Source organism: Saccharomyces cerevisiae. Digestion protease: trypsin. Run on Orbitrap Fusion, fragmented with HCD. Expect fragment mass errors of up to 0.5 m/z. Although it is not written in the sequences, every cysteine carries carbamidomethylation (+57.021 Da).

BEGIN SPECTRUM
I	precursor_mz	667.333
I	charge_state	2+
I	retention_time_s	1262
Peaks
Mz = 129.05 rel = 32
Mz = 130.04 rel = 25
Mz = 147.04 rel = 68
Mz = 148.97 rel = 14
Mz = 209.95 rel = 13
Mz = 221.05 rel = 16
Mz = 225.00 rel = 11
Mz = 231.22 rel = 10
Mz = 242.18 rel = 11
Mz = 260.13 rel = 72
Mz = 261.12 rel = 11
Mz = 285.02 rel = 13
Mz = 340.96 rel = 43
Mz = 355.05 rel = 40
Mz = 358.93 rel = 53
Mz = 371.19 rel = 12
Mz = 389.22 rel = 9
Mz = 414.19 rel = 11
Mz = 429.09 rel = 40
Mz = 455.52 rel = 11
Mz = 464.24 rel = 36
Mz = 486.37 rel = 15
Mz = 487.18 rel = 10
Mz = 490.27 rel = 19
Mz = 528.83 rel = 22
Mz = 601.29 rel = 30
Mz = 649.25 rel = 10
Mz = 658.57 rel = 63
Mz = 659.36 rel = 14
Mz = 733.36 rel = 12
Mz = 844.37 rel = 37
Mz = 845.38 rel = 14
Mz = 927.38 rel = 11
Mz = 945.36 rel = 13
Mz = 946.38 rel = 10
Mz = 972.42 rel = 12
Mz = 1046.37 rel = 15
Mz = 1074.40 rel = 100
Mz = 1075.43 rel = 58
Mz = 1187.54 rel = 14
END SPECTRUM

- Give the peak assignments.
  147.04: y(1), 260.13: y(2), 389.22: y(3), 490.27: y(4), 733.36: y(6), 486.37: b(4), 601.29: b(5), 844.37: b(7), 945.36: b(8), 1074.40: b(9), 1187.54: b(10), 242.18: y(2)-H2O, 371.19: y(3)-H2O, 927.38: b(8)-H2O, 1046.37: a(9), 129.05: a(1) or y(1)-H2O, 658.57: precursor-H2O++, 845.38: b(7) iso1, 1075.43: b(9) iso1

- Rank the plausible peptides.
  RSLEDNETEIK - firm

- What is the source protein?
  Transposon Ty1-DR6 Gag-Pol polyprotein (TY1B-DR6, P0C2I3), residues 1180 to 1190 (not unique: other genes encoding it, 31).

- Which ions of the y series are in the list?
  y1, y2, y3, y4 and y6.

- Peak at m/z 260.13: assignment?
  Identity of m/z 260.13: y(2) - the last 2 residues (IK), charge 1+.

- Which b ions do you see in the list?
  b4, b5, b7, b8, b9 and b10.